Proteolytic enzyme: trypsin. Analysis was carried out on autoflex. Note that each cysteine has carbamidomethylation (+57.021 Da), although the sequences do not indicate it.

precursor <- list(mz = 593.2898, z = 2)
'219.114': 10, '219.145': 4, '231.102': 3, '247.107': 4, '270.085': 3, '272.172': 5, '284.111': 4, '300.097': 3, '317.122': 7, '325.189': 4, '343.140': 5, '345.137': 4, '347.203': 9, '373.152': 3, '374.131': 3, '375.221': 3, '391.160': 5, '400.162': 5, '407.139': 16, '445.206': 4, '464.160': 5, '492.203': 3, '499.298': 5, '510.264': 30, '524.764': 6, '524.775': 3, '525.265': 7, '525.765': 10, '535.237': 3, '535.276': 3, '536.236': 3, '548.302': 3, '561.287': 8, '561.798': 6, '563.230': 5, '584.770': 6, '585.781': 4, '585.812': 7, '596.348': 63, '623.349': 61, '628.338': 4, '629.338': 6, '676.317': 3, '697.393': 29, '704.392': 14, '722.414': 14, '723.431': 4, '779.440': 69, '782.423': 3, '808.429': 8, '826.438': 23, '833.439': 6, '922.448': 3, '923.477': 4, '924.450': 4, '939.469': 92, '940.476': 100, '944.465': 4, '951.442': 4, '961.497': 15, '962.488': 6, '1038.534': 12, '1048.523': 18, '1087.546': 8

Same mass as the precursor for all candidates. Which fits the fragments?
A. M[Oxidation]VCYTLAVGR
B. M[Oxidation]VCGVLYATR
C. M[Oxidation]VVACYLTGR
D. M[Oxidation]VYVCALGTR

Choice B, M[Oxidation]VCGVLYATR. Matching b and y ions: 5 for A, 12 for B, 3 for C and 3 for D.

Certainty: 0.99
What each peak is: 940.476 (y8+ iso1) | 939.469 (y8+) | 779.440 (y7+) | 623.349 (y5+) | 510.264 (y4+) | 407.139 (b3+) | 722.414 (y6+) | 1038.534 (y9+) | 219.114 (a2+) | 347.203 (y3+) | 561.287 (parent-CH4SO++) | 584.770 (parent-NH3++) | 343.140 (b3-CH4SO+) | 464.160 (b4+) | 400.162 (b4-CH4SO+) | 563.230 (b5+) | 247.107 (b2+) | 676.317 (b6+) | 922.448 (y8-NH3+) | 535.237 (a5+)